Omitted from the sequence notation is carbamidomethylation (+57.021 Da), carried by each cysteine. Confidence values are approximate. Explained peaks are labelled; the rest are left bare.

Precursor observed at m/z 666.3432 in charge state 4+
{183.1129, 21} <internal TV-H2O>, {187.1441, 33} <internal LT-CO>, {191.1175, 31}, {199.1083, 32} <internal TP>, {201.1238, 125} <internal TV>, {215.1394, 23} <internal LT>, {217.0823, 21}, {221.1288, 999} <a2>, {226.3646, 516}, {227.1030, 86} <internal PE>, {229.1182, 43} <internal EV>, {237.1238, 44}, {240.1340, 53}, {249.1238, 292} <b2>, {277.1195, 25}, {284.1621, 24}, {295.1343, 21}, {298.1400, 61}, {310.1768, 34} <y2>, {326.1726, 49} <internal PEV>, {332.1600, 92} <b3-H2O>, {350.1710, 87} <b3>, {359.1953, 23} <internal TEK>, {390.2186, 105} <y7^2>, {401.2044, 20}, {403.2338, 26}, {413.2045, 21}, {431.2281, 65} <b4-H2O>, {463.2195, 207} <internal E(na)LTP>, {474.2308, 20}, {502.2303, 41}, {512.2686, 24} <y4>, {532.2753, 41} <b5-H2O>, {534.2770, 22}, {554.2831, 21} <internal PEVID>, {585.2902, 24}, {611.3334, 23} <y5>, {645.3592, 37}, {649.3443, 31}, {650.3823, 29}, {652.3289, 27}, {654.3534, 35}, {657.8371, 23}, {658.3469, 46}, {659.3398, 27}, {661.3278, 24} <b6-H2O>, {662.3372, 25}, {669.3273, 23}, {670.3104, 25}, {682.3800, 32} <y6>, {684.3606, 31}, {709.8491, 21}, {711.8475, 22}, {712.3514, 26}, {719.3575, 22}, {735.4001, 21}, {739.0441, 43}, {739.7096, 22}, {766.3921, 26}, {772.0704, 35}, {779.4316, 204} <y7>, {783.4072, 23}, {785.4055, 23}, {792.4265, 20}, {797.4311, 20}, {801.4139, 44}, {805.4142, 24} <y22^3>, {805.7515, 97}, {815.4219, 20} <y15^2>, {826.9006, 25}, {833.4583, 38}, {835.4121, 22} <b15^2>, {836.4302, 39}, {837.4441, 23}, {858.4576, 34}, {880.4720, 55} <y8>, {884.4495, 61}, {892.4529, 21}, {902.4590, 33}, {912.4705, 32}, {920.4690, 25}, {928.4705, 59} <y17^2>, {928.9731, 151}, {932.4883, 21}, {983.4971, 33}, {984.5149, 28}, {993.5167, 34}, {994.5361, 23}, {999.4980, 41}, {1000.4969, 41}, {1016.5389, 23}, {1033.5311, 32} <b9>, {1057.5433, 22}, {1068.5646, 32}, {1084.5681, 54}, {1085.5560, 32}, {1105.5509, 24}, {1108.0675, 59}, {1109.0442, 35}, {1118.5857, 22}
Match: TFTVTEKPEVIDASELTPAVTTYK, carrying a sodium ion in place of a proton (+21.982 Da) at an undetermined site (40%)

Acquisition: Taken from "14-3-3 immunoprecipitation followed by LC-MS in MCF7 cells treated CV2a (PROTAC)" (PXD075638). Source organism: Homo sapiens. Conditions of this sample: strain: MCF7; material: cells; extract: pan-14-3-3 immunoprecipitation. Peptides were produced with trypsin as the protease. MS2 spectra: HCD, acquired on Orbitrap Exploris 480.